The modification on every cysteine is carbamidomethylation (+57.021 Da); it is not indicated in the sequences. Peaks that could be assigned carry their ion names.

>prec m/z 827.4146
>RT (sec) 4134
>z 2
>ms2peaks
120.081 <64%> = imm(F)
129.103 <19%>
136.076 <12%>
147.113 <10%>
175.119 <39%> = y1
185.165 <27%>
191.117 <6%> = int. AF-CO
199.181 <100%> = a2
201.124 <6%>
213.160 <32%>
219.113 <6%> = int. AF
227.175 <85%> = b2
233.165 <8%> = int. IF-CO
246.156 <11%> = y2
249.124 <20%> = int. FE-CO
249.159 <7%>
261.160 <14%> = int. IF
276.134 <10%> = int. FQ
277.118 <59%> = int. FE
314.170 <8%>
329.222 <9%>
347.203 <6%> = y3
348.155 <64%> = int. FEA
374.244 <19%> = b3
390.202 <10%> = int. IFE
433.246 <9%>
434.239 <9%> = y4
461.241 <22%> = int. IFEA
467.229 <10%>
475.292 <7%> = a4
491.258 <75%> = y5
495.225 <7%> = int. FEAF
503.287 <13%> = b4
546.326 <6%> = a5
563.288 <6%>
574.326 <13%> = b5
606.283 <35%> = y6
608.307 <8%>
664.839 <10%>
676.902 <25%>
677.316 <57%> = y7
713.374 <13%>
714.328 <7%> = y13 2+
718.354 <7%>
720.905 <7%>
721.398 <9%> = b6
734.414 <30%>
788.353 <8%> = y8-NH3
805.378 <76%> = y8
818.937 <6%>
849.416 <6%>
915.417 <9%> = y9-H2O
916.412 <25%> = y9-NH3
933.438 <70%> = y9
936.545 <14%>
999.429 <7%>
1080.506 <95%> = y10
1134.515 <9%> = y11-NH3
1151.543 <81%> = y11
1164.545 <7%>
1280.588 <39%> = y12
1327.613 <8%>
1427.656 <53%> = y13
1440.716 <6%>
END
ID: LIFEAFQQADGSTAR
Estimated confidence: 0.50
Next best: IIFEAFQQADGSTAR (confidence 0.50)
Leucine and isoleucine cannot be told apart here.
Neutral mass: 1652.815 Da

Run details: Species: Myxococcus xanthus DK 1622. Sample conditions: strain: DK1622 derivative. Digest: trypsin. Instrument used: Q Exactive.